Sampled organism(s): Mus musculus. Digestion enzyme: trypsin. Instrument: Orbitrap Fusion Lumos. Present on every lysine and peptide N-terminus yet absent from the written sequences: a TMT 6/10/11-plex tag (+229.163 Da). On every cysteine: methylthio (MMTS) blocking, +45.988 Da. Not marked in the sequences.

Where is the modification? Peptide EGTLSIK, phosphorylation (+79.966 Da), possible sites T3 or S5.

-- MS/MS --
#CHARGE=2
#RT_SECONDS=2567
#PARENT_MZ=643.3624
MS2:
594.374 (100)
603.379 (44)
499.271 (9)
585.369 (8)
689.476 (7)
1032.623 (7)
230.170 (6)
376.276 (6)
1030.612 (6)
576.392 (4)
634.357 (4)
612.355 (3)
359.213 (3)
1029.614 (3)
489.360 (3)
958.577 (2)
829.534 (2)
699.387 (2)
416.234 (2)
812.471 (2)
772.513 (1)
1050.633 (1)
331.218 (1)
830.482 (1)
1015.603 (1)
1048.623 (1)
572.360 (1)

Judged by y3+ at 576.392 and y4+ at 689.476, the fit is to T3 and not to S5. The modification sits at T3, so the peptide is EGT(+79.97)LSIK.

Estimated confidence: 99%
Annotated peaks:
* 230.17 = whole tag
* 331.22 = a1+
* 359.21 = b1+
* 376.28 = y1+
* 416.23 = b2+
* 489.36 = y2+
* 499.27 = b3-H3PO4+
* 576.39 = y3+
* 594.37 = precursor-H3PO4++
* 612.36 = b4-H3PO4+
* 634.36 = precursor-H2O++
* 689.48 = y4+
* 699.39 = b5-H3PO4+
* 772.51 = y5-H3PO4+
* 812.47 = b6-H3PO4+
* 829.53 = y6-H3PO4+